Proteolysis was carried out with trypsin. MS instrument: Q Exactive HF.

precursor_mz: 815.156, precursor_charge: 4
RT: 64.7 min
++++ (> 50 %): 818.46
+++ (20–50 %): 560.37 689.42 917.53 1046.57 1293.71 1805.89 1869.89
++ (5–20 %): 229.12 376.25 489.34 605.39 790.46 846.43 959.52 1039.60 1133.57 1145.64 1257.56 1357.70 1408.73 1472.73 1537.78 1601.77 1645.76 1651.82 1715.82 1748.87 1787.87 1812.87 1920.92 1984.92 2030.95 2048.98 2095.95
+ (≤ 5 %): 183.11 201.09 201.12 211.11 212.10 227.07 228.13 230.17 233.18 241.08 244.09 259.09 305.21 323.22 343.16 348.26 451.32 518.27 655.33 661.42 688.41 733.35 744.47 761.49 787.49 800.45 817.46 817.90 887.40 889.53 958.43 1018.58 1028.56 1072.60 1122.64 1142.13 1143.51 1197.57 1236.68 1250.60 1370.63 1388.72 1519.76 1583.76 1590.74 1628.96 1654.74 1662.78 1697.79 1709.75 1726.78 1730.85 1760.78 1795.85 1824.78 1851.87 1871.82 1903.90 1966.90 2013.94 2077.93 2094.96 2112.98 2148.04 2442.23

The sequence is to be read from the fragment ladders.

Precursor m/z 815.156 at 4+ works out to 3256.595 Da neutral mass.

The y series is read from the C-terminus and starts from water plus a proton (19.018):
y1 451.32: +432.30 = K(+304.21)
y3 605.39: +154.07 = tentatively G + P, order unknown
y4 761.49: +156.10 = R
y6 1039.60: +278.11 = tentatively D + Y, or F + M, order unknown
y 1357.70: +318.10 = a stretch that the mass alone does not identify
y 1472.73: +115.03 = D
y 1601.77: +129.04 = E
y 1715.82: +114.05 = N
y 1812.87: +97.05 = P
y 1869.89: +57.02 = G
y 1984.92: +115.03 = D
y 2112.98: +128.06 = Q
Delta mass, final y ion to intact peptide (MH+): 1144.62 = a stretch that the mass alone does not identify

b ions, from the N-terminus, starting at a proton (1.007):
b1 376.25: +375.24 = A with the terminal +304.21
b2 489.34: +113.09 = L/I
b3 560.37: +71.03 = A
b4 689.42: +129.05 = E
b5 818.46: +129.04 = E
b6 917.53: +99.07 = V
b7 1046.57: +129.04 = E
b8 1145.64: +99.07 = V
b10 1388.72: +243.08 = tentatively D + Q, or E + N, order unknown

Sequence with mass gaps: [TMTpro]-ALAEEVEVQDGPNED[318.10 Da][278.11 Da]R[154.07 Da]K[TMTpro]. Mass does not tell L from I, so L stands for either.

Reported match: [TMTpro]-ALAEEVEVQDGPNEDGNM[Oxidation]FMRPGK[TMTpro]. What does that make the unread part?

GNM[Oxidation] weighs 318.100, for the gap of 318.10.
FM weighs 278.109, for the gap of 278.11.
PG weighs 154.074, for the gap of 154.07.
Calculated mass 3256.599 Da; observed 3256.595 Da.

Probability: 0.95
Peak identities: 451.32 (y1+) | 605.39 (y3+) | 761.49 (y4+) | 1039.60 (y6+) | 1357.70 (y9+) | 1472.73 (y10+) | 1601.77 (y11+) | 1715.82 (y12+) | 1812.87 (y13+) | 1869.89 (y14+) | 1984.92 (y15+) | 2112.98 (y16+) | 376.25 (b1+) | 489.34 (b2+) | 560.37 (b3+) | 689.42 (b4+) | 818.46 (b5+) | 917.53 (b6+) | 1046.57 (b7+) | 1145.64 (b8+) | 1388.72 (b10+) | 744.47 (y4-NH3+) | 1122.64 (y7-CH4SO+) | 1236.68 (y8-CH4SO+) | 1293.71 (y9-CH4SO+) | 1408.73 (y10-CH4SO+) | 1537.78 (y11-CH4SO+) | 1583.76 (y11-H2O+) | 1651.82 (y12-CH4SO+) | 1748.87 (y13-CH4SO+) | 1795.85 (y13-NH3+) | 1805.89 (y14-CH4SO+) | 1851.87 (y14-H2O+) | 1920.92 (y15-CH4SO+) | 1966.90 (y15-H2O+) | 2048.98 (y16-CH4SO+) | 2094.96 (y16-H2O+) | 2095.95 (y16-NH3+) | 2148.04 (y17-CH4SO+) | 800.45 (b5-H2O+) | 1028.56 (b7-H2O+) | 348.26 (a1+) | 661.42 (a4+) | 790.46 (a5+) | 889.53 (a6+) | 1018.58 (a7+) | 201.09 (int. AE) | 201.12 (int. EV-CO) | 211.11 (int. EV-H2O) | 212.10 (int. PN) | 228.13 (int. VQ) | 229.12 (int. EV) | 241.08 (int. EE-H2O) | 244.09 (int. QD) | 259.09 (int. EE) | 343.16 (int. VQD) | 305.21 (intact tag)